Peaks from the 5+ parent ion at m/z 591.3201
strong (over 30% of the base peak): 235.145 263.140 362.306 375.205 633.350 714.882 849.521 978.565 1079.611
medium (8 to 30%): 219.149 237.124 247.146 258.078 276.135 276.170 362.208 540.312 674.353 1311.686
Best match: VYVFQVFKPSDLTYWTEGLKEFKK
Certainty: 0.90
Alternative assignments: n/a
Modified residues: none | Formula: C144H210N30O37 | Theoretical neutral mass: 2951.5473 Da | Explained intensity: 75% | Bond coverage: 7 of 23 | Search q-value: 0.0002 | Protein's organism: Dictyostelium discoideum | Observed mass: 2951.564 Da
Peak annotations: int. VF-CO at 219.149, a2 at 235.145, int. VF at 247.146, b2 at 263.140, int. FQ at 276.135, int. FK at 276.170, b3 at 362.208, int. VFQ at 375.205, y9²⁺ at 540.312, y10²⁺ at 633.350, y11²⁺ at 714.882, y7 at 849.521, y8 at 978.565, y9 at 1079.611

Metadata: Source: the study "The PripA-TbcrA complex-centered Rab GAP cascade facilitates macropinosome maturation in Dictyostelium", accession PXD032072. organism=Dictyostelium discoideum. The peptides come from proteins digested with trypsin. Run on Q Exactive, fragmented with HCD.